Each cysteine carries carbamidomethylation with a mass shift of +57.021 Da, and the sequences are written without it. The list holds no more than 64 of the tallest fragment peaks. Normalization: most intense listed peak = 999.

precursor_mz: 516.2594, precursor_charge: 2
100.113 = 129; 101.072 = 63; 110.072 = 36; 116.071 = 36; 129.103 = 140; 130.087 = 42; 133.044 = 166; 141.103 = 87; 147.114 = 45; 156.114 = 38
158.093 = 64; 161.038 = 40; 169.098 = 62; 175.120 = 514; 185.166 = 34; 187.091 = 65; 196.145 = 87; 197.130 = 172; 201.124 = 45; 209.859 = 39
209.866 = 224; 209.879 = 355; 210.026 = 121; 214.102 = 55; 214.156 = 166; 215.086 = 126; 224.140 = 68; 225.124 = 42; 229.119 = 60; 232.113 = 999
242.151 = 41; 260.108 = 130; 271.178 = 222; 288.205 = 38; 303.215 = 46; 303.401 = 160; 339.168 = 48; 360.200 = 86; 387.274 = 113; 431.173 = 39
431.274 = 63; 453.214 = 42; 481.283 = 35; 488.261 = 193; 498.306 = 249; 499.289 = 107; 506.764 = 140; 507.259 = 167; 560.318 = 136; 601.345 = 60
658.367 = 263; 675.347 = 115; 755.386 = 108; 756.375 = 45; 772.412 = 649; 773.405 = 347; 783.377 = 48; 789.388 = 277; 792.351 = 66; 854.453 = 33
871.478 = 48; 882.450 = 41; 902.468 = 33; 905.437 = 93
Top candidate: CVNGIQANR
Match probability: 99%
Chemical formula: C40H70N16O14S | Mass error: +6.2 ppm | Matched intensity: 43% | Taxon: Drosophila melanogaster | Neutral mass: 1030.504 Da
Annotated peaks: {"immonium Q": 101.07, "a(1)": 133.04, "y(1)-NH3": 158.09, "y(1)": 175.12, "int. IQ-CO": 214.16, "a(2)": 232.11, "int. IQ": 242.15, "b(2)": 260.11, "y(3)": 360.20, "b(4)": 431.17, "y(4)": 488.26, "y(5)": 601.35, "y(6)": 658.37, "y(7)-NH3": 755.39, "y(7)": 772.41, "y(8)-NH3": 854.45, "y(8)": 871.48}

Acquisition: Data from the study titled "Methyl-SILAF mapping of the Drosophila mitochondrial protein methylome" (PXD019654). The sample is from Drosophila melanogaster. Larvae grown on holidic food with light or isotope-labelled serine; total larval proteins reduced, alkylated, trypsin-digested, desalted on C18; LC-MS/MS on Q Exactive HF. Digestion enzyme: trypsin. Tandem mass spectra were obtained by HCD.